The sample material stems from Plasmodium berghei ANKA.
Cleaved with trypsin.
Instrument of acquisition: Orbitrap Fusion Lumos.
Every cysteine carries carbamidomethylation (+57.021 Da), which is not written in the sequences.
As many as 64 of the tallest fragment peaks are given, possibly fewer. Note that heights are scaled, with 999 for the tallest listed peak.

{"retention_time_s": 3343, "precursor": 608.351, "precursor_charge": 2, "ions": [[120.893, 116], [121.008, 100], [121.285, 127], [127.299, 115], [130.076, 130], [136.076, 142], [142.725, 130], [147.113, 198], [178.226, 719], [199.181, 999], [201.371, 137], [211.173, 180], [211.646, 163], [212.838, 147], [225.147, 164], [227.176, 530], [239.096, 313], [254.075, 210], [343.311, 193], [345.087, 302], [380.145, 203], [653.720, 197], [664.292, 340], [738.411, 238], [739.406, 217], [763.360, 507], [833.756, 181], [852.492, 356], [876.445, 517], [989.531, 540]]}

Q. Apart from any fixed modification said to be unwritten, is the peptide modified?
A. The answer is no.

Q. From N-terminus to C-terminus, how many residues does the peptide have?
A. 11 amino acid residues.

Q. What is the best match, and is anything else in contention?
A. LILLVNDNSSK - secure, 99%

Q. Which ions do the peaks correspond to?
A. y(1) +K at 147.113, y(6) at 664.292, y(7) +V at 763.360, y(8) +L at 876.445, y(9) +L at 989.531, b(2) +LI at 227.176, a(2) at 199.181